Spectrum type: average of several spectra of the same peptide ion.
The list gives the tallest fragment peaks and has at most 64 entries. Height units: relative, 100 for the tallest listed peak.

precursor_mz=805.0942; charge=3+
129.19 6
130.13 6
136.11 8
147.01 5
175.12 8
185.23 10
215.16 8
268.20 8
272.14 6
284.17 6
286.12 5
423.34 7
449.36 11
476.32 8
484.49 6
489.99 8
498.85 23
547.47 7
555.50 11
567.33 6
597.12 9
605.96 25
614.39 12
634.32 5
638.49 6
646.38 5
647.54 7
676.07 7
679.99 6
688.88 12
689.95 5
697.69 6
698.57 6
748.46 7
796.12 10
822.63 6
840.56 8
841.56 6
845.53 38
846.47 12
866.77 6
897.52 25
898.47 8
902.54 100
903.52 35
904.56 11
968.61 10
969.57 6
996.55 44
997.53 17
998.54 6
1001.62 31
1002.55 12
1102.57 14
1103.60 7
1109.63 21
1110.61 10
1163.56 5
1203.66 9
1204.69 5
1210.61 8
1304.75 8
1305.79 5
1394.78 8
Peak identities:
mz,ion
175.12,y1
476.32,y4
547.47,y5
634.32,y6
748.46,y7
845.53,y8
423.34,y8++
902.54,y9
1001.62,y10
1102.57,y11
1203.66,y12
1304.75,y13
286.12,b2
614.39,b5
840.56,b7
897.52,b8
449.36,b8++
996.55,b9
498.85,b9++
1109.63,b10
555.50,b10++
1210.61,b11
605.96,b11++
268.20,b2-H2O
597.12,b11-H2O++
647.54,b12-H2O++
1394.78,b13-H2O
129.19,a1
968.61,a9
846.47,y8 M+1
898.47,b8 M+1
903.52,y9 M+1
997.53,b9 M+1
1002.55,y10 M+1
1103.60,y11 M+1
1110.61,b10 M+1
1204.69,y12 M+1
1305.79,y13 M+1
Candidates, best first:
1. REINTPEGVITTTVGPNSATISR	0.99
Mods: none | Formula: C101H173N31O37 | Calculated mass: 2412.2609 Da

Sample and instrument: The material is from Zea mays. Ions fragmented via HCD. MS2 resolution: low (0.5 m/z tolerance).